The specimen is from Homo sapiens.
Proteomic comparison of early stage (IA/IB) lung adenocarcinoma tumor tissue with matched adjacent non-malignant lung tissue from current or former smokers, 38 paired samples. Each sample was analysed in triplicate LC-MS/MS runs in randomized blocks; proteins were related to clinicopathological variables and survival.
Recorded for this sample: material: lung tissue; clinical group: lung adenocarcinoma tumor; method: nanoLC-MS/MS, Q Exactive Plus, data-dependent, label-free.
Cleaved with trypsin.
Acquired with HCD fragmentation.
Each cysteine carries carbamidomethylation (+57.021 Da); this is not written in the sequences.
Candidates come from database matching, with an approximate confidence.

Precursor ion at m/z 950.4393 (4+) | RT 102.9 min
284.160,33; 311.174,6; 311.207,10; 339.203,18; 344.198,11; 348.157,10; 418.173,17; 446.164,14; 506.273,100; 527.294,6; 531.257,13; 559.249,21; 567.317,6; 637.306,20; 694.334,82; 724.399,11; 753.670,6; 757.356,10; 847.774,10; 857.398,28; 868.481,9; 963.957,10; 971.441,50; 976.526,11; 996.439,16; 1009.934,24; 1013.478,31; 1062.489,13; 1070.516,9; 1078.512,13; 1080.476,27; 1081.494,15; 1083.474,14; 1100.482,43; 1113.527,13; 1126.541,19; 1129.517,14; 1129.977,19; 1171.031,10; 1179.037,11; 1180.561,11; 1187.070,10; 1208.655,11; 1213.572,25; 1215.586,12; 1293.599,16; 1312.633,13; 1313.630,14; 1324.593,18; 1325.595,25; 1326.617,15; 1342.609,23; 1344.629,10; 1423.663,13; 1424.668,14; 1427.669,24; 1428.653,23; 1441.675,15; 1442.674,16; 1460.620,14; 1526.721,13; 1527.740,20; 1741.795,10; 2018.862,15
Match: GSDWLGDQDAIHYMTEQAPAAVVELENYGMPFSR via the M+1 peak, probability 0.90
Elemental formula: C167H245N43O55S2
Theoretical neutral mass: 3796.7138 Da
Bond coverage: 13 of 33
Source protein: Succinate dehydrogenase [ubiquinone] flavoprotein subunit, mitochondrial (SDHA, P31040)
Position in protein: 129-162
Protein's organism: Homo sapiens
Observed mass: 3797.728 Da (M+1 peak)
Stretches of unproven order: G1-W4, G6-A18, P19-A21, P31-R34
Fragment matches: 311.174 = int(APAA) | 339.203 = int(PAAV) | 418.173 = a4 | 446.164 = b4 | 506.273 = y4 | 531.257 = a5 | 559.249 = b5 | 567.317 = int(PAAVVE) | 637.306 = y5 | 694.334 = y6 | 857.398 = y7 | 971.441 = y8 | 1009.934 = b18(2+) | 1080.476 = y29(3+) | 1083.474 = y9-NH3 | 1100.482 = y9 | 1129.517 = b21(2+) | 1179.037 = b22(2+) | 1213.572 = y10 | 1324.593 = y11-H2O | 1325.595 = y11-NH3 | 1342.609 = y11 | 1423.663 = y12-H2O | 1424.668 = y12-NH3 | 1441.675 = y12 | 1442.674 = y12 M+1 | 2018.862 = b18